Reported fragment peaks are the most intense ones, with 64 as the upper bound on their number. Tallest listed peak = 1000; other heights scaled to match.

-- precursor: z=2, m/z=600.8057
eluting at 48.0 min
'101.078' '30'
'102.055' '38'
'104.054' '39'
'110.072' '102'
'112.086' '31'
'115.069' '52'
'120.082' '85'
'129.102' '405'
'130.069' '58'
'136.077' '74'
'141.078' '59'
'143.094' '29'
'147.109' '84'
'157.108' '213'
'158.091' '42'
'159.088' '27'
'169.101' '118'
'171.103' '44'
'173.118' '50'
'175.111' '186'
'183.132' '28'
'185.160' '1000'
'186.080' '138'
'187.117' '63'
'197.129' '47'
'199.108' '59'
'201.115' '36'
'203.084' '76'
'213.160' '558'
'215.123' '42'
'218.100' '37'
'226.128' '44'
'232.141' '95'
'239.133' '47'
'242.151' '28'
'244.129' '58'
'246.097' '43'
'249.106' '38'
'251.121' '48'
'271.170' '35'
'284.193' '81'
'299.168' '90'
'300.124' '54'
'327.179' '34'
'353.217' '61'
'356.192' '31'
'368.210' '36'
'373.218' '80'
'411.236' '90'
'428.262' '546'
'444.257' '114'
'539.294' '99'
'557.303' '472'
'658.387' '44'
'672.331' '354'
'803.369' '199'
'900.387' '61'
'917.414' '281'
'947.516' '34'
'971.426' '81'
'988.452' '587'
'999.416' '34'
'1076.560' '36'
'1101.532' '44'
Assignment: VLANMDEPVGR 99%
Modified residues: none | Formula: C50H85N15O17S | Theoretical neutral mass: 1199.5969 Da | Precursor error: -0.0 ppm | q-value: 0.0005 | Precursor neutral mass: 1199.597 Da | Order not fixed by the main ion series: P8-V9, G10-R11
Ions assigned:
'101.078' '30' unknown
'102.055' '38' immonium E
'104.054' '39' immonium M
'110.072' '102' unknown
'112.086' '31' immonium R-NH3
'115.069' '52' unknown
'120.082' '85' unknown
'129.102' '405' unknown
'130.069' '58' unknown
'136.077' '74' unknown
'141.078' '59' unknown
'143.094' '29' unknown
'147.109' '84' unknown
'157.108' '213' y(1)-H2O
'158.091' '42' y(1)-NH3
'159.088' '27' unknown
'169.101' '118' unknown
'171.103' '44' unknown
'173.118' '50' unknown
'175.111' '186' unknown
'183.132' '28' unknown
'185.160' '1000' unknown
'186.080' '138' unknown
'187.117' '63' unknown
'197.129' '47' int PV
'199.108' '59' unknown
'201.115' '36' unknown
'203.084' '76' unknown
'213.160' '558' b(2)
'215.123' '42' unknown
'218.100' '37' unknown
'226.128' '44' unknown
'232.141' '95' y(2)
'239.133' '47' unknown
'242.151' '28' unknown
'244.129' '58' unknown
'246.097' '43' unknown
'249.106' '38' unknown
'251.121' '48' unknown
'271.170' '35' unknown
'284.193' '81' b(3)
'299.168' '90' unknown
'300.124' '54' unknown
'327.179' '34' unknown
'353.217' '61' unknown
'356.192' '31' unknown
'368.210' '36' unknown
'373.218' '80' unknown
'411.236' '90' y(4)-NH3
'428.262' '546' y(4)
'444.257' '114' unknown
'539.294' '99' y(5)-H2O
'557.303' '472' y(5)
'658.387' '44' unknown
'672.331' '354' y(6)
'803.369' '199' y(7)
'900.387' '61' y(8)-NH3
'917.414' '281' y(8)
'947.516' '34' unknown
'971.426' '81' y(9)-NH3
'988.452' '587' y(9)
'999.416' '34' unknown
'1076.560' '36' unknown
'1101.532' '44' y(10)

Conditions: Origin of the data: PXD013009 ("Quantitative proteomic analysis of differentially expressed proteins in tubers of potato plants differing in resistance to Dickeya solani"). Sample from Solanum tuberosum. Sample conditions: material: tuber tissue. The digesting enzyme was trypsin. Spectra from Q Exactive.